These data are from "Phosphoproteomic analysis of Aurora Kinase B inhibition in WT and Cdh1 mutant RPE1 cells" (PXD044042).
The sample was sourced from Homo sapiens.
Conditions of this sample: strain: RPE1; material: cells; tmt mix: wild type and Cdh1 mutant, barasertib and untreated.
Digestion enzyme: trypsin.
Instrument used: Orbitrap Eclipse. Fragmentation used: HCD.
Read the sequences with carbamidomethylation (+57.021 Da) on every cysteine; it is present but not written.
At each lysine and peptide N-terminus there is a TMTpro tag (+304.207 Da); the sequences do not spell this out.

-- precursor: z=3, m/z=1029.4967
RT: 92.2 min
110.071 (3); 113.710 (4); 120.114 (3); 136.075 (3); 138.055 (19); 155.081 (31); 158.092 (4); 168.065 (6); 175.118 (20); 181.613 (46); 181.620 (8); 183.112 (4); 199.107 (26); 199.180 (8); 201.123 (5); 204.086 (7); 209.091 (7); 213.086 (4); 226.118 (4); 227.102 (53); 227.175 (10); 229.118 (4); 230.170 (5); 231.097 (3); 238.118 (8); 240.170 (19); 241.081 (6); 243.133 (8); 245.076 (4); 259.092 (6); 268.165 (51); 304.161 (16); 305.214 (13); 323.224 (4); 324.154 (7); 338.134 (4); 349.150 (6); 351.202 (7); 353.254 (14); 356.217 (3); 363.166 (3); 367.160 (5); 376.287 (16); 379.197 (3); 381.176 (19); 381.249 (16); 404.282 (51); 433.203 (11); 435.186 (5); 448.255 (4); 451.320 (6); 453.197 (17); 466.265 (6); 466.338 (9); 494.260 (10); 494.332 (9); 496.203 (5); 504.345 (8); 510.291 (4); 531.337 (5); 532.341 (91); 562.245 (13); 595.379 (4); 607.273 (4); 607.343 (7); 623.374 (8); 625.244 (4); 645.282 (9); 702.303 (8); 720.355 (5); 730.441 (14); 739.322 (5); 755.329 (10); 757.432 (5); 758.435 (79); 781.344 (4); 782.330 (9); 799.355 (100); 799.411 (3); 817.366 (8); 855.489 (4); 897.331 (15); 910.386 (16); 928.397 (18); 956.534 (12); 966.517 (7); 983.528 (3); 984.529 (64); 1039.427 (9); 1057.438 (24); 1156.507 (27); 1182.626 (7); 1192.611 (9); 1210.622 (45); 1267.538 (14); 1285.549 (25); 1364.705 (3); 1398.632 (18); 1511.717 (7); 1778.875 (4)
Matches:
1. VQPEPEPEPGLLLEVEEPGT(ph)EEER, confident, 99%
Modifications: phosphorylation on T20
Molecular formula: C125[13C]7H210N29[15N]2O51P
Calculated mass: 3085.4705 Da
Explained intensity: 76%
Cleavages seen: 12 of 23
Protein match: Proline-, glutamic acid- and leucine-rich protein 1 (PELP1, Q8IZL8)
Protein positions: 995-1018
Organism: Homo sapiens
Neutral mass: 3085.468 Da
Marked peaks:
* 175.118 = y1
* 304.161 = y2
* 433.203 = y3
* 562.245 = y4
* 897.331 = y7
* 404.282 = b1
* 532.341 = b2
* 758.435 = b4
* 855.489 = b5
* 984.529 = b6
* 1210.622 = b8
* 1364.705 = b10
* 158.092 = y1-NH3
* 645.282 = y5-H3PO4
* 702.303 = y6-H3PO4
* 799.355 = y7-H3PO4
* 928.397 = y8-H3PO4
* 1057.438 = y9-H3PO4
* 1156.507 = y10-H3PO4
* 1285.549 = y11-H3PO4
* 1398.632 = y12-H3PO4
* 1511.717 = y13-H3PO4
* 1778.875 = y16-H3PO4
* 966.517 = b6-H2O
* 1192.611 = b8-H2O
* 376.287 = a1
* 504.345 = a2
* 730.441 = a4
* 956.534 = a6
* 1182.626 = a8
* 155.081 = internal-PG
* 199.107 = internal-PE-CO
* 199.180 = internal-LL-CO
* 201.123 = internal-EV-CO
* 209.091 = internal-PE-H2O
* 226.118 = internal-QP
* 227.102 = internal-PE
* 227.175 = internal-LL
* 229.118 = internal-EV
* 231.097 = internal-EE-CO
* 241.081 = internal-EE-H2O
* 243.133 = internal-LE
* 259.092 = internal-EE
* 268.165 = internal-PGL
* 324.154 = internal-PEP
* 356.217 = internal-LLE
* 381.176 = internal-PEPG
* 381.249 = internal-PGLL
* 453.197 = internal-PEPE
* 494.260 = internal-PEPGL
* 494.332 = internal-PGLLL
* 607.273 = internal-PEPEPG
* 607.343 = internal-PEPGLL
* 623.374 = internal-PGLLLE
* 305.214 = intact tag